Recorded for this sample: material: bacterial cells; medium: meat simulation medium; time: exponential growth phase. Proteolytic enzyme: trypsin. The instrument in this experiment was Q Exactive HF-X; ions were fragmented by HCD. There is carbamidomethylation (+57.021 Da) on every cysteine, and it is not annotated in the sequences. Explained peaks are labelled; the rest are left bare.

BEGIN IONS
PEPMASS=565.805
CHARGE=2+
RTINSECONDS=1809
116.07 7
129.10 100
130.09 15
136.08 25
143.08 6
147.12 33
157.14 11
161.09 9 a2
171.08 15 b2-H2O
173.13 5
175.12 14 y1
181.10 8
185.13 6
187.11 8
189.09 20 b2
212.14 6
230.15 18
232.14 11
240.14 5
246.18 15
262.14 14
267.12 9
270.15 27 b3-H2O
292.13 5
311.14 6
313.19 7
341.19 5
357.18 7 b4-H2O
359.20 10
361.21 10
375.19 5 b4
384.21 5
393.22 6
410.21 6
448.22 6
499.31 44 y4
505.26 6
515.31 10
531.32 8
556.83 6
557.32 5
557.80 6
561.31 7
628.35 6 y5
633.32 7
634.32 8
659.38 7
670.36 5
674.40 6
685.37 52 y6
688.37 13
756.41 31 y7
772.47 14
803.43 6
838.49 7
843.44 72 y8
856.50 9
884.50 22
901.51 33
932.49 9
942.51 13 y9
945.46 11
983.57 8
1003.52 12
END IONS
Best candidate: STVSAGEPLNR
P(correct): 90%
Could also be: -
Formula: C46H79N15O18
Calculated monoisotopic mass: 1129.5728 Da
Explained intensity: 34%
Measured neutral mass: 1129.595 Da
Stretches of unproven order: S1-T2, P8-N10
Probably mixed in: TKELQAVVDK [z=2] - y1 147.12, b2 230.15, y2 262.14, b3 359.20, y3 361.21, y5 531.32, y6 659.38, y7 772.47, y8 901.51